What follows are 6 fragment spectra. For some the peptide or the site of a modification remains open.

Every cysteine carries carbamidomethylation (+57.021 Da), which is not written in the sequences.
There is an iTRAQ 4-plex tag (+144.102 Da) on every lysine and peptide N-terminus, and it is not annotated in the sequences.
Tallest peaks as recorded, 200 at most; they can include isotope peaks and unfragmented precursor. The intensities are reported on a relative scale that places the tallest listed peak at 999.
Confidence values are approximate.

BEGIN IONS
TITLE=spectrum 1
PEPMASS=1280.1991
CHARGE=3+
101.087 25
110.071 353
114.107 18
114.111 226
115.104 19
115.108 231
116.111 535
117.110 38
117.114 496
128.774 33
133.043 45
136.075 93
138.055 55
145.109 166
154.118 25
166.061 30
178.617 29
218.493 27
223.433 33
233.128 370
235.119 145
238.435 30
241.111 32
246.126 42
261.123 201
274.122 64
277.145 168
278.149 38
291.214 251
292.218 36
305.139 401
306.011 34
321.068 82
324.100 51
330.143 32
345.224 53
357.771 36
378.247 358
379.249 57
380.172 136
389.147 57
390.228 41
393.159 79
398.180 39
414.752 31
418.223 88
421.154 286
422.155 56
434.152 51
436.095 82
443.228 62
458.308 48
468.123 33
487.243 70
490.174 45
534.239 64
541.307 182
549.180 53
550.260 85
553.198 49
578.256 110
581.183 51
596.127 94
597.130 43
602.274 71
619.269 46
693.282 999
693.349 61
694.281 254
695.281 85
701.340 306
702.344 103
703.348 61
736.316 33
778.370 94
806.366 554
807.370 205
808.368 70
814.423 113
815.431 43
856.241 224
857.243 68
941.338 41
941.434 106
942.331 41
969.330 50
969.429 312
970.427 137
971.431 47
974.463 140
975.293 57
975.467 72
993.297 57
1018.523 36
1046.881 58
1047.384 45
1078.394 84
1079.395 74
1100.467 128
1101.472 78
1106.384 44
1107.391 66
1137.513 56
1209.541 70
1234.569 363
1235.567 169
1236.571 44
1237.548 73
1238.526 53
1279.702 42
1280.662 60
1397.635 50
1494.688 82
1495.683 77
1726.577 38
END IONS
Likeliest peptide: CLCDLYMHPYCCCDLHPYPYCLCYSK with an M+2 precursor, probability 99%
Molecular formula: C161[13C]6H242N40[15N]2O46S8
Bond coverage: 19 of 25
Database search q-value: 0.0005
Peak assignments:
110.071 H immonium
114.107 tag reporter
114.111 tag reporter
115.104 tag reporter
115.108 tag reporter
116.111 tag reporter
117.110 tag reporter
117.114 tag reporter
133.043 C(cam) immonium
136.075 Y immonium
145.109 intact tag
233.128 PY-CO internal
235.119 HP internal
246.126 LC-CO internal
261.123 PY internal
274.122 LC internal
277.145 a1
278.149 a1+i
291.214 y1
292.218 y1+i
305.139 b1
321.068 CC internal
324.100 YC internal
378.247 y2
379.249 y2+i
389.147 LCD internal
390.228 a2
398.180 HPY internal
418.223 b2
421.154 PYC internal
422.155 PYC internal+i
434.152 CLC internal
436.095 CCD internal
534.239 PYCL internal
541.307 y3
549.180 CCDL internal
550.260 a3
578.256 b3
581.183 PYCC internal
596.127 CCCD internal
597.130 CCCD internal+i
619.269 b8^2
693.282 b4
694.281 b4+i
695.281 b4+2i
701.340 y4
702.344 y4+i
703.348 y4+2i
778.370 a5
806.366 b5
807.370 b5+i
808.368 b5+2i
814.423 y5
815.431 y5+i
856.241 PYCCCD internal
857.243 PYCCCD internal+i
941.434 a6
969.429 b6
970.427 b6+i
971.431 b6+2i
974.463 y6
975.467 y6+i
1046.881 b14^2
1047.384 b14^2+i
1100.467 b7
1101.472 b7+i
1137.513 y7
1234.569 y8
1235.567 y8+i
1236.571 y8+2i
1397.635 y9
1494.688 y10
1495.683 y10+i

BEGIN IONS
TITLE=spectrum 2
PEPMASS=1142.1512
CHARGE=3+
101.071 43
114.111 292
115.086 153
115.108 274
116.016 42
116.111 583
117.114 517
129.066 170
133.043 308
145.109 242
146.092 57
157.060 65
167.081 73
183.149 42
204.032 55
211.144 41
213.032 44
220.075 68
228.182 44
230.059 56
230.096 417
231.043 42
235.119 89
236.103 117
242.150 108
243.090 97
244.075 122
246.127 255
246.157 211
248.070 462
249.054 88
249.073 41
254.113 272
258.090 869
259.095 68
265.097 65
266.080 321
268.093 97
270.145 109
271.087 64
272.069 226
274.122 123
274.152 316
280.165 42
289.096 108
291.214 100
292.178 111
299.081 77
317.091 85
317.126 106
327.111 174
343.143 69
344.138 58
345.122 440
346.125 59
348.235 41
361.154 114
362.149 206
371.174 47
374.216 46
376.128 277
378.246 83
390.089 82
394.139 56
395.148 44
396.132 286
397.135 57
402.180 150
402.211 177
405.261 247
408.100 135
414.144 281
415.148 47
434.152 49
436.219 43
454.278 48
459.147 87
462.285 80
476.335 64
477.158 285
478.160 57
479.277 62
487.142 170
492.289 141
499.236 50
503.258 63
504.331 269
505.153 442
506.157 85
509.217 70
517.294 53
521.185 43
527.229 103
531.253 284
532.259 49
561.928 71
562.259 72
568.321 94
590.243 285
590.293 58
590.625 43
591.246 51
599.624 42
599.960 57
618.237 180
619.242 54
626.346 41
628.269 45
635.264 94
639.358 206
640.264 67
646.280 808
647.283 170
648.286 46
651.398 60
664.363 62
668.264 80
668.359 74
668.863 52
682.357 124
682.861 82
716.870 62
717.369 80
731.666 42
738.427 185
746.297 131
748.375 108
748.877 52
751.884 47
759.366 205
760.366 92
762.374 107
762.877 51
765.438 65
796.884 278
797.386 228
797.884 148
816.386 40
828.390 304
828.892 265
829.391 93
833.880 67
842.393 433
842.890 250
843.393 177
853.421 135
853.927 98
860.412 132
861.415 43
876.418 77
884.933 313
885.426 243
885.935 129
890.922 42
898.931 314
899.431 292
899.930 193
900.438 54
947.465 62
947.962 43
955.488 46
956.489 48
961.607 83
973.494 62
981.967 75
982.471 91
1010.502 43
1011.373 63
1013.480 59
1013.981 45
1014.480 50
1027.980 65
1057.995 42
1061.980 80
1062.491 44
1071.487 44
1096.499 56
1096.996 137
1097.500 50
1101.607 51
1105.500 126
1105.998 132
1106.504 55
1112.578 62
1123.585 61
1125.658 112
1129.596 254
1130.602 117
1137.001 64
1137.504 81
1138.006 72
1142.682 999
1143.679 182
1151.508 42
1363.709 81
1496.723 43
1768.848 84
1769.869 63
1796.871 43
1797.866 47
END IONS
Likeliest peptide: EQEDLTLRPHCCLPCSCLPCSCLQCS, probability 99%
Molecular formula: C133[13C]3H222N41[15N]O47S7
Bond coverage: 16 of 25
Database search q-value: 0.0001
Peak assignments:
101.071 Q immonium
114.111 tag reporter
115.108 tag reporter
116.111 tag reporter
117.114 tag reporter
133.043 C(cam) immonium
145.109 intact tag
246.157 a1
248.070 y2-H2O
249.073 y2-H2O+i
266.080 y2
274.152 b1
327.111 PCS-H2O internal
343.143 SCL-H2O internal
345.122 PCS internal
346.125 PCS internal+i
361.154 SCL internal
371.174 CLP internal
374.216 a2
376.128 y3-H2O
390.089 CSC-H2O internal
394.139 y3
395.148 PHC internal
402.180 CLQ internal
402.211 b2
408.100 CSC internal
434.152 CCL internal
503.258 a3
505.153 PCSC internal
506.157 PCSC internal+i
521.185 CSCL internal
531.253 b3
532.259 b3+i
618.237 PCSCL internal
619.242 PCSCL internal+i
628.269 b4-H2O
646.280 b4
647.283 b4+i
648.286 b4+2i
668.264 PHCCL internal
682.357 b10^2
682.861 b10^2+i
746.297 PCSCLQ internal
759.366 b5
760.366 b5+i
762.374 b11^2
762.877 b11^2+i
833.880 b12-NH3^2
842.393 b12^2
842.890 b12^2+i
843.393 b12^2+2i
860.412 b6
861.415 b6+i
898.931 b13^2
899.431 b13^2+i
899.930 b13^2+2i
900.438 b13^2+3i
947.465 b14^2
947.962 b14^2+i
955.488 b7-H2O
956.489 b7-H2O+i
973.494 b7
1011.373 y8
1061.980 b16-H2O^2
1062.491 b16-H2O^2+i
1101.607 a8
1112.578 b8-NH3
1129.596 b8
1130.602 b8+i
1363.709 b10

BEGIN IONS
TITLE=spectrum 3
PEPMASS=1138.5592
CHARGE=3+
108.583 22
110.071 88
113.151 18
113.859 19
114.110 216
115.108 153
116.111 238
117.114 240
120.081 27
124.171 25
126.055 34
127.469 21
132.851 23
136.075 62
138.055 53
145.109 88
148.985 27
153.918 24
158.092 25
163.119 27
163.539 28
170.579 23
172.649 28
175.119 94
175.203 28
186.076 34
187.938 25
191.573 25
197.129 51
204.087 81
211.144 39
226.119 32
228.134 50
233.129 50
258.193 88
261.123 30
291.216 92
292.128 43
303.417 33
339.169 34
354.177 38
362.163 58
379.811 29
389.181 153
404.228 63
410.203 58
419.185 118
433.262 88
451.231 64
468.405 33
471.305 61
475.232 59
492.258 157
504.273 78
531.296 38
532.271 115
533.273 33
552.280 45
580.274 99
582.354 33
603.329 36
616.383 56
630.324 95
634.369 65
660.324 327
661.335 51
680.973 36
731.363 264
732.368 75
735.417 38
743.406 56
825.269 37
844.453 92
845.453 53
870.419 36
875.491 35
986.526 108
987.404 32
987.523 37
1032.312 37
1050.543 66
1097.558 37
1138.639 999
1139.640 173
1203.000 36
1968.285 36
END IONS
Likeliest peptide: GCGLQALPPAGQEPVVQECYQPFHLPGYR with an M+1 precursor, probability 80% / other, probability 20%
Peak assignments:
110.071 H immonium
114.110 tag reporter
115.108 tag reporter
116.111 tag reporter
117.114 tag reporter
120.081 F immonium
136.075 Y immonium
145.109 intact tag
158.092 y1-NH3
175.119 y1
226.119 PAG internal
354.177 PAGQ internal
362.163 b2
389.181 YQP internal
419.185 b3
451.231 PPAGQ internal
475.232 y4-NH3
492.258 y4
504.273 a4
532.271 b4
533.273 b4+i
580.274 PPAGQE internal
660.324 b5
731.363 b6
732.368 b6+i
844.453 b7
845.453 b7+i
986.526 y8
987.523 y8+i
1097.558 y9-NH3

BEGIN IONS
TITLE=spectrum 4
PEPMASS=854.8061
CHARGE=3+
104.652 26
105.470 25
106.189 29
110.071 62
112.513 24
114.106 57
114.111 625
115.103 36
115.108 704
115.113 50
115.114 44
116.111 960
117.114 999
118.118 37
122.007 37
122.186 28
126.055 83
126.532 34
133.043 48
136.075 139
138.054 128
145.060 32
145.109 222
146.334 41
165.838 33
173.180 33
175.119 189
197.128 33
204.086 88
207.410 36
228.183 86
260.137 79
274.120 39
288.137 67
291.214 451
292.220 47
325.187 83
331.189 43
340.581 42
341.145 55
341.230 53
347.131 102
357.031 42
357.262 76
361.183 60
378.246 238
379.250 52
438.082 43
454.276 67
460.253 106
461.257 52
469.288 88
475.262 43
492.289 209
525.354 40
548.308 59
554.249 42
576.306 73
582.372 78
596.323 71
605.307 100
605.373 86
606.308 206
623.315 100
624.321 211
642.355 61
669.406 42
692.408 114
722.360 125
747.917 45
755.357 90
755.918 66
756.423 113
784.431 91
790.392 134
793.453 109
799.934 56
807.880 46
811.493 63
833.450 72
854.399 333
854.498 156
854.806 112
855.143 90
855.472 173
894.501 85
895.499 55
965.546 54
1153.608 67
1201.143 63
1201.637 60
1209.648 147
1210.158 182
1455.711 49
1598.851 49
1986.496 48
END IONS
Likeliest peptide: PVQLSDRETLLNSATTSLNSK, probability 99%
Molecular formula: C103[13C]6H188N30[15N]2O38
Bond coverage: 15 of 20
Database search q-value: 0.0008
Peak assignments:
114.106 tag reporter
114.111 tag reporter
115.103 tag reporter
115.108 tag reporter
115.113 tag reporter
115.114 tag reporter
116.111 tag reporter
117.114 tag reporter
118.118 tag reporter+i
145.109 intact tag
291.214 y1
292.220 y1+i
341.230 b2
378.246 y2
379.250 y2+i
469.288 b3
475.262 y3-NH3
492.289 y3
582.372 b4
605.373 y4
642.355 b10^2
669.406 b5
692.408 y5
755.918 b12^2
756.423 b12^2+i
784.431 b6
793.453 y6
854.806 prec^3
855.143 prec^3+i
855.472 prec^3+2i
894.501 y7
895.499 y7+i
965.546 y8

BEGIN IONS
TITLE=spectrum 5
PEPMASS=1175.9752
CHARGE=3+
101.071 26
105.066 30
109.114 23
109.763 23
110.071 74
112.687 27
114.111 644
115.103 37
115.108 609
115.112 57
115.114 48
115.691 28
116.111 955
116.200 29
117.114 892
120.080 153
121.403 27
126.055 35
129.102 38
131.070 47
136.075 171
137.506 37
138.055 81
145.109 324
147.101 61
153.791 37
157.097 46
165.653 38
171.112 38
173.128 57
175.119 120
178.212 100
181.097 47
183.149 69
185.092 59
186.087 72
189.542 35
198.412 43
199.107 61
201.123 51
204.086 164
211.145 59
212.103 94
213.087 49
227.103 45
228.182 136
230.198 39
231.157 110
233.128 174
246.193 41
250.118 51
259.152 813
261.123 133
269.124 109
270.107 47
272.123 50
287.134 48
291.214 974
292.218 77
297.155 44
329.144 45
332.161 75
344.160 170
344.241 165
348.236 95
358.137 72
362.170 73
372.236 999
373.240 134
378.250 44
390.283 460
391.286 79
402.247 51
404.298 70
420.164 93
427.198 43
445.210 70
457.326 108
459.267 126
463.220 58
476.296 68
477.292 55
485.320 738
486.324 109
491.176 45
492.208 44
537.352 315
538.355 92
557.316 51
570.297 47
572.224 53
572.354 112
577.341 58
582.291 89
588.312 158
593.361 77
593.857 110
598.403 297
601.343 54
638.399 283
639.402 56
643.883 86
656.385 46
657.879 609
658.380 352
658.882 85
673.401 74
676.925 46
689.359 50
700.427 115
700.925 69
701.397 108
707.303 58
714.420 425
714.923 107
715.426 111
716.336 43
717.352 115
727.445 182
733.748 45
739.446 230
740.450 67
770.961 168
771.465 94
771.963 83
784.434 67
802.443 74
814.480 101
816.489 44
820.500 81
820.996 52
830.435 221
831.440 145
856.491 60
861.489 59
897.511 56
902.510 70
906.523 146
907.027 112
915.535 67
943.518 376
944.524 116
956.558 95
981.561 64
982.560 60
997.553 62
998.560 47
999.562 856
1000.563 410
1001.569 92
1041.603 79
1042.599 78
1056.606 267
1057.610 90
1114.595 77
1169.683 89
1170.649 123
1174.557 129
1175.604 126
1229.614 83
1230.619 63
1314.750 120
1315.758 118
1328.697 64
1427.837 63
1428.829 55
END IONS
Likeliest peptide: NIILEEGKEILVGDVGQTVDDPYTTFVK with an M+1 precursor, probability 98%
Molecular formula: C151[13C]9H258N35[15N]3O50
Bond coverage: 22 of 27
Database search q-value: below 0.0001
Peak assignments:
101.071 Q immonium
114.111 tag reporter
115.103 tag reporter
115.108 tag reporter
115.112 tag reporter
115.114 tag reporter
116.111 tag reporter
117.114 tag reporter
120.080 F immonium
129.102 VG-CO internal
136.075 Y immonium
145.109 intact tag
157.097 VG internal
173.128 TV-CO internal
185.092 DP-CO internal
186.087 GQ internal
201.123 TV internal
213.087 DP internal
231.157 a1
233.128 PY-CO internal
259.152 b1
261.123 PY internal
269.124 GQT-H2O internal
272.123 VGD internal
287.134 GQT internal
291.214 y1
292.218 y1+i
329.144 GDVG internal
344.160 PYT-H2O internal
344.241 a2
362.170 PYT internal
372.236 b2
373.240 b2+i
390.283 y2
391.286 y2+i
402.247 KE internal
457.326 a3
459.267 EGK internal
463.220 PYTT internal
485.320 b3
486.324 b3+i
491.176 DDPY internal
537.352 y3
538.355 y3+i
572.354 GKEI internal
588.312 EEGK internal
593.361 b8^2
593.857 b8^2+i
598.403 b4
638.399 y4
639.402 y4+i
657.879 b9^2
658.380 b9^2+i
658.882 b9^2+2i
714.420 b10^2
714.923 b10^2+i
715.426 b10^2+2i
727.445 b5
739.446 y5
740.450 y5+i
770.961 b11^2
771.465 b11^2+i
771.963 b11^2+2i
820.500 b12^2
820.996 b12^2+i
856.491 b6
897.511 b14-H2O^2
902.510 y6
906.523 b14^2
907.027 b14^2+i
981.561 y7-H2O
982.560 y7-H2O+i
999.562 y7
1000.563 y7+i
1001.569 y7+2i
1114.595 y8
1229.614 y9
1230.619 y9+i
1314.750 b9
1315.758 b9+i
1328.697 y10
1427.837 b10
1428.829 b10+i

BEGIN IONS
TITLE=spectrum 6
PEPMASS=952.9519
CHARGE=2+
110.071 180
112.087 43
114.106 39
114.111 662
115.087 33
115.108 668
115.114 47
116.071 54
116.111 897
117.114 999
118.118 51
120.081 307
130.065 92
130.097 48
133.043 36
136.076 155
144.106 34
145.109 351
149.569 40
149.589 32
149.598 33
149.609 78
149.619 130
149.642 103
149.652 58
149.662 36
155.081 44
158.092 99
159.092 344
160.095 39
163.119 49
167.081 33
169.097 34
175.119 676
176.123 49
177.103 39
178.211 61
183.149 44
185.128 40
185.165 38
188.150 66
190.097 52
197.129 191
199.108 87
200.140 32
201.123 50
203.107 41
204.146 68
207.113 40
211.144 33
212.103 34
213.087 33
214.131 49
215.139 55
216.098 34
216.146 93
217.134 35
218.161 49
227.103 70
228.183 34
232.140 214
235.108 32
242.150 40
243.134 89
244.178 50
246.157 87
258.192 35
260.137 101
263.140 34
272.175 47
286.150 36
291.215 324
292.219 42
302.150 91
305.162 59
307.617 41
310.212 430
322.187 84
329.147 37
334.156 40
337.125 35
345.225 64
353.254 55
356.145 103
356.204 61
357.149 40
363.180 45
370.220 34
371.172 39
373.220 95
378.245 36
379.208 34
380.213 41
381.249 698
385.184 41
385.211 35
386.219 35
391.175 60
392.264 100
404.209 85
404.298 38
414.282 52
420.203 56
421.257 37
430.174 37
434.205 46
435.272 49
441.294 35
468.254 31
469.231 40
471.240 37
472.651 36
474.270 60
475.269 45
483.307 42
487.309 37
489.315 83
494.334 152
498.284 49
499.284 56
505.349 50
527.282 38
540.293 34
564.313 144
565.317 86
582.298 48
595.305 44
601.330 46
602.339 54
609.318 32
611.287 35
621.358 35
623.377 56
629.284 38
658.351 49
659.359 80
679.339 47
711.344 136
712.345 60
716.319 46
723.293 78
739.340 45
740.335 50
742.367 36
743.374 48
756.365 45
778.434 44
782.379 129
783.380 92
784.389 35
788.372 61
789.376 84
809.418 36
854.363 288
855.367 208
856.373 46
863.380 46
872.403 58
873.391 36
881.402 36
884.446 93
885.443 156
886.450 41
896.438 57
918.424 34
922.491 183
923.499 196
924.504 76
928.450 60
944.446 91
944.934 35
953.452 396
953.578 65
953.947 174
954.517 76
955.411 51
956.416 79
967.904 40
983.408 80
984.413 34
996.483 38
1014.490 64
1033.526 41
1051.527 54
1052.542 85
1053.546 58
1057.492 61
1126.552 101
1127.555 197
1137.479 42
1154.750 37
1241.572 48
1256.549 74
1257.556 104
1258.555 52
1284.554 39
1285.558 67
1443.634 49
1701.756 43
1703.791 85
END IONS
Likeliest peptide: SLENEDEPGFWLFR + a sodium ion in place of a proton (+21.982 Da) (site open), probability 90%
Peak assignments:
112.087 R-NH3 immonium
114.106 tag reporter
114.111 tag reporter
115.108 tag reporter
115.114 tag reporter
116.111 tag reporter
117.114 tag reporter
118.118 tag reporter+i
120.081 F immonium
145.109 intact tag
158.092 y1-NH3
159.092 W immonium
160.095 W immonium+i
175.119 y1
176.123 y1+i
204.146 a1
232.140 b1
302.150 PGF internal
305.162 y2-NH3
322.187 y2
345.225 b2
391.175 GFW internal
435.272 y3
474.270 b3
621.358 y4
711.344 a5
712.345 a5+i
716.319 y11^2
739.340 b5
854.363 b6
855.367 b6+i
856.373 b6+2i
922.491 y7
923.499 y7+i
924.504 y7+2i
944.446 prec-NH3^2
955.411 a7
983.408 b7
984.413 b7+i
1033.526 y8-H2O
1051.527 y8
1137.479 b9
1256.549 a10
1257.556 a10+i
1258.555 a10+2i
1284.554 b10

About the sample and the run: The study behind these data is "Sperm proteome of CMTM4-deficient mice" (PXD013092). The sample under study is from Mus musculus. Recorded for this sample: material: sperm; itraq mix: Cmtm4 knockout and wild type. Enzyme: trypsin. Instrument of acquisition: Q Exactive.